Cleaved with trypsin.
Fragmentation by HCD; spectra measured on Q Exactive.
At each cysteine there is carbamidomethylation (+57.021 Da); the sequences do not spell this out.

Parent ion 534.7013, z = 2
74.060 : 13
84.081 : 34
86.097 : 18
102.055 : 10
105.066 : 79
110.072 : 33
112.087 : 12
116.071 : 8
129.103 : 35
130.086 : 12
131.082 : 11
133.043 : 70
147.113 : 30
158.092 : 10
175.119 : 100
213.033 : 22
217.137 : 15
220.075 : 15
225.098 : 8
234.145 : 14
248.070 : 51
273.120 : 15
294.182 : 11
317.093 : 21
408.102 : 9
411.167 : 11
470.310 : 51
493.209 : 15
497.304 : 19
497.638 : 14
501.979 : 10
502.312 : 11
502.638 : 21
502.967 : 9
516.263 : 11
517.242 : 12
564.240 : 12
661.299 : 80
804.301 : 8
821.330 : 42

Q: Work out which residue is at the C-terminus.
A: K, lysine.

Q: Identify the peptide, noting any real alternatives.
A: {"SCCPAGCEK": 0.99}

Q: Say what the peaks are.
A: 84.081 imm(K-17), 102.055 imm(E), 129.103 y1-18, 130.086 y1-17, 133.043 imm(C(cam)), 147.113 y1, 220.075 a2, 248.070 b2, 408.102 b3, 411.167 y7^2+, 493.209 y4, 564.240 y5, 661.299 y6, 804.301 y7-17, 821.330 y7